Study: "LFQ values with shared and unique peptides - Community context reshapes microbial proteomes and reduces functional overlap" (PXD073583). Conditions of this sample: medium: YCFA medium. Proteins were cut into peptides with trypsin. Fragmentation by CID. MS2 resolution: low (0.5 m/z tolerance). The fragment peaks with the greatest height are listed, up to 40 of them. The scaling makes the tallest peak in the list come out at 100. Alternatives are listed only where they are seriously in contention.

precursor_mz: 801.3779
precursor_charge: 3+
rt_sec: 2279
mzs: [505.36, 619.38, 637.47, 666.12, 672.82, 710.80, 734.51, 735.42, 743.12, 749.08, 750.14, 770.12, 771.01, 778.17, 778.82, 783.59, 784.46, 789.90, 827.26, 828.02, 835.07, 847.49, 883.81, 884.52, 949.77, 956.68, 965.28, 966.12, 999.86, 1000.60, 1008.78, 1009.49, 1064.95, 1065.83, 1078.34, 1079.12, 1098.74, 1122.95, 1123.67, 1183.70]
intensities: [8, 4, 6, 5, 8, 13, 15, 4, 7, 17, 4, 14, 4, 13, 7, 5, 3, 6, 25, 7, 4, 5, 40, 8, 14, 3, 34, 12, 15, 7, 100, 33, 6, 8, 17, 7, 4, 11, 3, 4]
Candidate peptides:
* ASDISYINAHGTSTHLNDAGETK | 99%
PTMs: none; Molecular formula: C100H156N30O39; Calculated monoisotopic mass: 2401.1146 Da; Mass error: -1.1 ppm; Share of listed intensity explained: 67%; Source protein: 3-oxoacyl-[acyl-carrier-protein] synthase 2 (SAMN02745229_03178, A0A1M6BL05); Residues: 310-332; Species: Butyrivibrio fibrisolvens; Residues whose order the peaks leave open: A1-S2, A9-H10, G11-H15, N17-D18, A19-E21, T22-K23
Peak assignments: 505.36 y(5) | 847.49 y(8) | 666.12 y(13)(2+) | 770.12 y(15)(2+) | 827.26 y(16)(2+) | 883.81 y(17)(2+) | 965.28 y(18)(2+) | 1008.78 y(19)(2+) | 672.82 y(19)(3+) | 1064.95 y(20)(2+) | 1122.95 y(21)(2+) | 749.08 y(21)(3+) | 835.07 b(16)(2+) | 949.77 b(18)(2+) | 1078.34 b(21)(2+) | 619.38 b(6)-18 | 734.51 y(14)(2+) or y(7) | 778.17 b(15)(2+) or y(22)(3+)